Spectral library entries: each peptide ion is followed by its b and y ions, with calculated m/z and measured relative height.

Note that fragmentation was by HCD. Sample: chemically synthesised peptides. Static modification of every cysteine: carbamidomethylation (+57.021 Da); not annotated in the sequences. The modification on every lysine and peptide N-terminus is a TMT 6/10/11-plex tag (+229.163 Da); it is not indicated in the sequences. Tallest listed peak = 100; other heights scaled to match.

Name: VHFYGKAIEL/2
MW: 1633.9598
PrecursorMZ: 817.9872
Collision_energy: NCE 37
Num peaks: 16
329.239 100 b1
466.298 65 b2
595.858 35 b6^2
613.366 36 b3
631.377 53 b7^2
653.871 17 y9^2
687.919 36 b8^2
752.440 44 b9^2
776.429 19 b4
802.524 9 y5
833.451 10 b5
859.545 32 y6
1022.608 39 y7
1169.677 32 y8
1190.709 3 b6
1306.736 31 y9

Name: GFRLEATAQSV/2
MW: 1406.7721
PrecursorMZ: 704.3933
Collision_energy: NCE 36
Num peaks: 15
118.086 5 y1
205.118 18 y2
287.192 5 b1
333.177 3 y3
416.748 12 b5^2
452.266 5 b6^2
502.790 17 b7^2
538.309 21 b8^2
602.338 100 b9^2
645.854 38 b10^2
832.488 4 b5
903.525 3 b6
1004.573 5 b7
1075.610 12 b8
1203.668 7 b9

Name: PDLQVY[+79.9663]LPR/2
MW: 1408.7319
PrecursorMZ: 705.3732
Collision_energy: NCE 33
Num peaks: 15
175.119 23 y1
272.172 32 y2
385.256 7 y3
442.250 100 b2
555.334 18 b3
628.285 12 y4
683.393 29 b4
727.354 14 y5
782.461 23 b5
855.412 4 y6
968.497 51 y7
1025.491 17 b6
1083.523 6 y8
1138.575 24 b7
1235.627 9 b8

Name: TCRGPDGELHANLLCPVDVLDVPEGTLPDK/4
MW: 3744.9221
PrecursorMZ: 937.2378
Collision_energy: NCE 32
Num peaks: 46
294.681 7 y3^2
351.223 1 y4^2
376.276 25 y1
458.729 8 b6^2
491.303 4 y2
513.251 5 b12^3
543.306 25 y8^2
550.945 9 b13^3
551.761 2 b8^2
588.355 100 y3
588.640 6 b14^3
592.840 2 y9^2
608.303 2 b9^2
641.984 14 b15^3
676.833 6 b10^2
701.440 11 y4
707.357 5 b17^3
712.351 5 b11^2
745.700 36 b18^3
769.373 13 b12^2
778.723 10 b19^3
802.487 4 y5
816.417 2 b20^3
825.915 14 b13^2
854.760 30 b21^3
859.509 12 y6
882.457 28 b14^2
887.782 1 b22^3
916.451 14 b6
962.472 26 b15^2
988.551 5 y7
1060.533 5 b17^2
1085.604 51 y8
1102.515 2 b8
1118.046 19 b18^2
1167.580 7 b19^2
1184.672 2 y9
1197.643 2 y20^2
1215.599 2 b9
1224.122 3 b20^2
1281.636 33 b21^2
1299.699 4 y10
1331.170 14 b22^2
1352.658 2 b10
1423.695 1 b11
1763.906 1 b14

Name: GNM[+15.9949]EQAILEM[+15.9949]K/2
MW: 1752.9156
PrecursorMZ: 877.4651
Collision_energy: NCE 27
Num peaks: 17
287.192 37 b1
376.276 98 y1
401.235 48 b2
523.311 100 y2
548.270 22 b3
652.354 65 y3
677.313 52 b4
765.438 87 y4
805.371 28 b5
876.408 61 b6
949.559 35 y6
989.492 69 b7
1077.618 24 y7
1102.576 33 b8
1206.660 7 y8
1231.619 37 b9
1353.696 7 y9